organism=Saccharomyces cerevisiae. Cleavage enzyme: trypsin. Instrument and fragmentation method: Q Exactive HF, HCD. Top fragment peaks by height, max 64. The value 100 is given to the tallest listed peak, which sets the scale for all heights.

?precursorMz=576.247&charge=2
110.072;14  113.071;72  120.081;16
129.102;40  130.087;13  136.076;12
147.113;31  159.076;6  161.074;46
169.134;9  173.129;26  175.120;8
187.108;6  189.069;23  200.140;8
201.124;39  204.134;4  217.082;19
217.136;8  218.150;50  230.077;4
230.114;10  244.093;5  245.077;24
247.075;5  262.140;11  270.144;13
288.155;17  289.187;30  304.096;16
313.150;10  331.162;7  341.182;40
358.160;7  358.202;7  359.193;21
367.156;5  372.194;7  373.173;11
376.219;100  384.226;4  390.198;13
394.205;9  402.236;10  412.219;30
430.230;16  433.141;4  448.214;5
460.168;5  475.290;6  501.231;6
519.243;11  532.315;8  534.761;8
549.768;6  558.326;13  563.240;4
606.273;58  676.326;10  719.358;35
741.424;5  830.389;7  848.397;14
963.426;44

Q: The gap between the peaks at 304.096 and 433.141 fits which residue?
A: That is a gap of 129.045, so it matches glutamate (E) (residue mass 129.043).

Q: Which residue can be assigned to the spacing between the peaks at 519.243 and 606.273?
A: Peak-to-peak difference 87.030; matches serine (S), residue mass 87.032.

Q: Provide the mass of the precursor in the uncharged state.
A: Neutral mass: 1150.479 Da; formula: (m/z − 1.00728) × 2.

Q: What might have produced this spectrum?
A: GMDELSEQDK
Posterior probability: 0.99

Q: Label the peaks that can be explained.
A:
606.273	y5
161.074	a2
963.426	y8
129.102	y1-H2O
719.358	y6
147.113	y1
189.069	b2
304.096	b3
848.397	y7
130.087	y1-NH3
390.198	y3
519.243	y4
373.173	y3-NH3
262.140	y2
830.389	y7-H2O
358.160	internal DEL
501.231	y4-H2O
460.168	internal SEQD
433.141	b4

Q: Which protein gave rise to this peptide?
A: ATP synthase subunit beta, mitochondrial (ATP2, P00830), residues 425 to 434.

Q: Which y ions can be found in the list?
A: y1, y2, y3, y4, y5, y6, y7 and y8.

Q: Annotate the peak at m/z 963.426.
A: The peak at m/z 963.426 is y8: the last 8 residues (DELSEQDK), charge 1+.